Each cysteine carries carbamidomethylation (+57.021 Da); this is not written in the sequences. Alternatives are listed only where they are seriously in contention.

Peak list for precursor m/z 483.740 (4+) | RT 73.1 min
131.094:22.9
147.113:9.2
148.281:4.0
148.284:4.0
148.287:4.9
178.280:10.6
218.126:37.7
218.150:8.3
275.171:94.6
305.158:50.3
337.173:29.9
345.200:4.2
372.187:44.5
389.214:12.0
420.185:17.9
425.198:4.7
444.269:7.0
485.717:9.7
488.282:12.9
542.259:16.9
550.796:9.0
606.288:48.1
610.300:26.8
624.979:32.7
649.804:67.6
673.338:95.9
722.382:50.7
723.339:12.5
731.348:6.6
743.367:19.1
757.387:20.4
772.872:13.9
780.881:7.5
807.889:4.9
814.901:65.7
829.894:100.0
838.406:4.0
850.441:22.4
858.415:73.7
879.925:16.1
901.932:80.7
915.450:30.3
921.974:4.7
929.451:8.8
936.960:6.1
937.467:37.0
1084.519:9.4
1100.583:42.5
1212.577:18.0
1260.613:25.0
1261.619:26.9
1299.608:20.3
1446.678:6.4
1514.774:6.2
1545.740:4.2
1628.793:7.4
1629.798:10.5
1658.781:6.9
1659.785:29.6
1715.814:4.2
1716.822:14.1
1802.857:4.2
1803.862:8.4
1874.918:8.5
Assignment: SLGNVFSQIHCRPDSSK
Reliability: secure
Modified residues: only the fixed ones
Chemical formula: C81H130N26O27S
Monoisotopic mass: 1930.9319 Da
Share of listed intensity explained: 81%
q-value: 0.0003
Source protein: Leucine-rich repeat-containing protein 7 (Lrrc7, Q80TE7)
Species: Mus musculus
Neutral mass: 1930.931 Da
Fragment matches:
z1: 131.09
y1: 147.11
z2: 218.13
c2: 218.15
c3: 275.17
z3: 305.16
z6++: 337.17
c4: 389.21
z4: 420.19
z8++: 485.72
c5: 488.28
z9++: 542.26
c10++: 550.80
z10++: 606.29
z16+++: 610.30
z11++: 649.80
z6: 673.34
c7: 722.38
z12++: 723.34
c13++: 757.39
z13++: 772.87
c14++: 814.90
z14++: 829.89
c8: 850.44
c15++: 858.42
c16++: 901.93
z9+H: 1084.52
c10: 1100.58
z10+H: 1212.58
c11: 1260.61
c11 M+1: 1261.62
z11+H: 1299.61
z12+H: 1446.68
z13+H: 1545.74
c14: 1628.79
c14 M+1: 1629.80
z14: 1658.78
z14+H: 1659.79
c15: 1715.81
c16: 1802.86
c16 M+1: 1803.86

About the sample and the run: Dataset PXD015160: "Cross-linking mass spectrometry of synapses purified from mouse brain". Derived from Mus musculus. Recorded for this sample: material: hippocampal synaptosomes; treatment: DSSO cross-linking. Cleaved with trypsin. MS/MS on LTQ Orbitrap, fragmentation by ETD.